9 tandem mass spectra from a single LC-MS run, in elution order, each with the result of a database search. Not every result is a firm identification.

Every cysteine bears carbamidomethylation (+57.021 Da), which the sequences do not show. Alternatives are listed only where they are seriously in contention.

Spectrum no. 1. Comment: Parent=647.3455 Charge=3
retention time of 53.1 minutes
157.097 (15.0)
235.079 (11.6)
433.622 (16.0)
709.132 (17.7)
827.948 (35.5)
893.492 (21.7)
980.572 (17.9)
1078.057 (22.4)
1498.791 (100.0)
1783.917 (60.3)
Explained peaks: 1498.79 -> y13, 1783.92 -> y16, 827.95 -> y15 2+, 157.10 -> b2
Top candidate: GVEGVTSVSDKLHVRDNK
Match probability: 60%
Alternatives: other 40%

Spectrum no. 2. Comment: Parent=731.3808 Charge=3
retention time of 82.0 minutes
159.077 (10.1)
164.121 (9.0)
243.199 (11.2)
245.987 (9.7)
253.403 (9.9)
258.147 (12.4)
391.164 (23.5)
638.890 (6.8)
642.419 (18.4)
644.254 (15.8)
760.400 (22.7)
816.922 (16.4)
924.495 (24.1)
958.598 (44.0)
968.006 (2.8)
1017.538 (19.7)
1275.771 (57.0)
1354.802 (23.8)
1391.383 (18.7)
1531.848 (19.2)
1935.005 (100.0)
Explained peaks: 1935.01 -> y17, 924.50 -> y16 2+, 760.40 -> y13 2+, 1017.54 -> y18 2+, 258.15 -> b3, 159.08 -> b2, 968.01 -> y17 2+
Top candidate: TGVSNTLENEFKGRAAELQK
Match probability: 60%
Alternatives: other 40%
Probably co-isolated: ADFGITSKPIATLK (2+), giving 391.16 -> b4, 642.42 -> y6, 958.60 -> y9, 1275.77 -> y12

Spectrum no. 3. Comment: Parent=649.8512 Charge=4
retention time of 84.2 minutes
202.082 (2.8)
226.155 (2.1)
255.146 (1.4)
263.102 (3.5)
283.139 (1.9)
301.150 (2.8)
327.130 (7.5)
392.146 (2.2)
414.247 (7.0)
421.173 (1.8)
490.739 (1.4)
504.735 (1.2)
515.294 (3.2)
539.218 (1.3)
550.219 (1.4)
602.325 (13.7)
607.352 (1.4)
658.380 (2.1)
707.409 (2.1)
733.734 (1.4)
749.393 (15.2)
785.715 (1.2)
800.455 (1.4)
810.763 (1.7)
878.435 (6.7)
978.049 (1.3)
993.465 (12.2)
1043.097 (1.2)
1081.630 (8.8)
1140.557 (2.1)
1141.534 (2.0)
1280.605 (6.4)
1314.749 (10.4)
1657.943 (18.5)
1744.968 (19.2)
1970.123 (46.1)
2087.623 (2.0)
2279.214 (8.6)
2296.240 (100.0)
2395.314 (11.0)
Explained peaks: 2296.24 -> y22, 1970.12 -> y19, 1744.97 -> y17, 1657.94 -> y16, 2395.31 -> y23, 1314.75 -> y13, 2279.21 -> y22-NH3, 327.13 -> internal PND, 202.08 -> b2, 301.15 -> b3, 707.41 -> y14 2+, 226.16 -> internal PK, 283.14 -> b3-H2O, 607.35 -> y12 2+, 800.46 -> y8, 733.73 -> y21 3+
Top candidate: NSVPNDPKSPFVTSGIRIGSPAVTR
Match probability: 90%
Alternatives: nothing close
Molecular formula: C113H186N34O36
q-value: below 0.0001
Probably co-isolated: SAFDEFSTPAAR (2+), giving 414.25 -> y4, 421.17 -> b4, 515.29 -> y5, 602.33 -> y6, 749.39 -> y7, 878.44 -> y8, 993.47 -> y9

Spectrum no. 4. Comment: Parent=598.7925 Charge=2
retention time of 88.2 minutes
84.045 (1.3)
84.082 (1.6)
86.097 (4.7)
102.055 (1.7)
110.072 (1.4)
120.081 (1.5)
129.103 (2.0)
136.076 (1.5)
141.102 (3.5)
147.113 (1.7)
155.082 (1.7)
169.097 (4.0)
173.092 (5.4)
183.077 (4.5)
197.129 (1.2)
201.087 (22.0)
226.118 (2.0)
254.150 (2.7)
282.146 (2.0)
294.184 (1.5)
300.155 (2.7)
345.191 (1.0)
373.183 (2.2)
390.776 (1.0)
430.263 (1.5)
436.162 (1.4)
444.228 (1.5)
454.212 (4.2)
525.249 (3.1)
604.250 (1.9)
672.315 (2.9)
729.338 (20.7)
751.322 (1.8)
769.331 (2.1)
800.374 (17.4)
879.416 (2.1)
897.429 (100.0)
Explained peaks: 897.43 -> y8, 201.09 -> b2, 729.34 -> y6, 800.37 -> y7, 173.09 -> a2, 183.08 -> b2-H2O, 454.21 -> y3, 169.10 -> internal PA, 141.10 -> internal PA-CO, 525.25 -> y4, 672.32 -> y5, 300.16 -> b3, 129.10 -> y1-H2O, 282.15 -> b3-H2O, 226.12 -> internal PAG, 604.25 -> internal PAGFAC, 147.11 -> y1, 102.06 -> a1, 84.08 -> immonium K-NH3, 120.08 -> immonium F, 294.18 -> y2, 436.16 -> internal GFAC, 84.05 -> immonium E-H2O, 197.13 -> internal VP
Top candidate: EAVPAGFACFK
Match probability: 99%
Alternatives: nothing close
Molecular formula: C55H81N13O15S
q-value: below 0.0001

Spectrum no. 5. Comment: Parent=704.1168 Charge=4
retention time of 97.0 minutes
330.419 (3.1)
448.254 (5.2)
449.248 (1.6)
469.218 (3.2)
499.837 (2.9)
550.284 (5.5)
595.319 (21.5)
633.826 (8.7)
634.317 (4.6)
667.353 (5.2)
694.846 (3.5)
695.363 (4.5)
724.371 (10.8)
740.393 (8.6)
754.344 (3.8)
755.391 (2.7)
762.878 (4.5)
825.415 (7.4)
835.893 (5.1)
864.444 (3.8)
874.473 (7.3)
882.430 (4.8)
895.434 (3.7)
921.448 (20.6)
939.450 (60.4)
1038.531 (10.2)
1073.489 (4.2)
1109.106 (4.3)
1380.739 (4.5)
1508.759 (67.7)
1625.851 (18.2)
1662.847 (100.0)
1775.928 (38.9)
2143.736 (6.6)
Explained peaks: 1662.85 -> b16, 1508.76 -> b14, 939.45 -> y9, 1775.93 -> b17, 595.32 -> y5, 921.45 -> y9-H2O, 724.37 -> y6, 1038.53 -> y10, 633.83 -> b12 2+, 740.39 -> b22 3+, 825.42 -> y7, 448.25 -> y4, 882.43 -> y8
Top candidate: TDLHGTAVRVTDIEPGLVGGTEFSSVR
Match probability: 90%
Alternatives: nothing close
Molecular formula: C121H197N35O42
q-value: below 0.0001

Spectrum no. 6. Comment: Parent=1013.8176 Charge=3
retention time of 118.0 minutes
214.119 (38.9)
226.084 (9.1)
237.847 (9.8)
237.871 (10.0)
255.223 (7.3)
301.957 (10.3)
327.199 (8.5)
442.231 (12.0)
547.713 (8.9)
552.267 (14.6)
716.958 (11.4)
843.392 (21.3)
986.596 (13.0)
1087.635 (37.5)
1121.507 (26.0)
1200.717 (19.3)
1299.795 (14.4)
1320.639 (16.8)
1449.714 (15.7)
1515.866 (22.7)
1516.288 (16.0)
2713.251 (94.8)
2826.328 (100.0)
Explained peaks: 2826.33 -> y22, 2713.25 -> y21, 214.12 -> b2, 843.39 -> y6, 552.27 -> y4, 442.23 -> b4
Top candidate: NVIDIMQTRNELYESINYYQFEEK
Match probability: 60%
Alternatives: other 40%
Probably co-isolated: AEFYSEVLTLVVDGKEVK (2+), giving 986.60 -> y9, 1087.64 -> y10, 1200.72 -> y11, 1299.80 -> y12, 1515.87 -> y14

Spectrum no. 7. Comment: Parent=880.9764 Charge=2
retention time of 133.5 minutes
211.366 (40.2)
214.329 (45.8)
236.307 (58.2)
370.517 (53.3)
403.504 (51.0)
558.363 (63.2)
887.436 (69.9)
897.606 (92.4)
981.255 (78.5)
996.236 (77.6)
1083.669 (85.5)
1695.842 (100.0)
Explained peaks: 897.61 -> y9, 1083.67 -> y11, 558.36 -> y6
Top candidate: LDNGDYDAIILAVAGLK
Match probability: 60%
Alternatives: other 40%

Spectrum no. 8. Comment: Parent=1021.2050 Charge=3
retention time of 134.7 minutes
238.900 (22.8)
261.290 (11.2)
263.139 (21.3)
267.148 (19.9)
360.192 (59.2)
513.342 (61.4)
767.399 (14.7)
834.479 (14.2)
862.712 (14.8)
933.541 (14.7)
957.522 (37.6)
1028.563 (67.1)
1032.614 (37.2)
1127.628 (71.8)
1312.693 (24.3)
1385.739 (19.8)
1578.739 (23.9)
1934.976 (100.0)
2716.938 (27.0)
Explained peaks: 1934.98 -> b17, 1127.63 -> y11, 1028.56 -> y10, 513.34 -> y5, 957.52 -> y9, 1312.69 -> y13, 267.15 -> a2
Top candidate: FFQQPALRDVSLEAFNAVASELDPVVAK
Match probability: 60%
Alternatives: other 40%

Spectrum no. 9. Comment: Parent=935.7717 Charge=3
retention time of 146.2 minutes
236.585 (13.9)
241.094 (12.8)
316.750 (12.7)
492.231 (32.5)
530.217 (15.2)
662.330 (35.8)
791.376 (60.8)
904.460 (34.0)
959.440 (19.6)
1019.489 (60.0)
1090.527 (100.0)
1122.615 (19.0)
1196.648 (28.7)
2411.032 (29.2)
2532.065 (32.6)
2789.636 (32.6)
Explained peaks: 1090.53 -> y10, 791.38 -> y7, 1019.49 -> y9, 662.33 -> y6, 904.46 -> y8, 492.23 -> y4, 959.44 -> b9
Top candidate: GVCTLEDLADQGIDDLADIEGLTDEK
Match probability: 90%
Alternatives: nothing close
Molecular formula: C116H189N29O49S
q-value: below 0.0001

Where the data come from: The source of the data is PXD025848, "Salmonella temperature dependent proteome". Taxonomy: Salmonella enterica subsp. enterica serovar Typhimurium str. 14028S. Late-log cells lysed in 9.3 M urea; DTT reduction, iodoacetamide alkylation, LysC/trypsin digestion; nano-LC on PepMap C18 (50 cm, 180 min gradient) with Q Exactive Plus, data-dependent MS/MS, label-free quantification. Recorded for this sample: strain: 14028s (NCTC 12023); genotype: wild type; material: whole cell lysate; treatment: growth temperature 20 °C; medium: LB medium. The protease here was trypsin.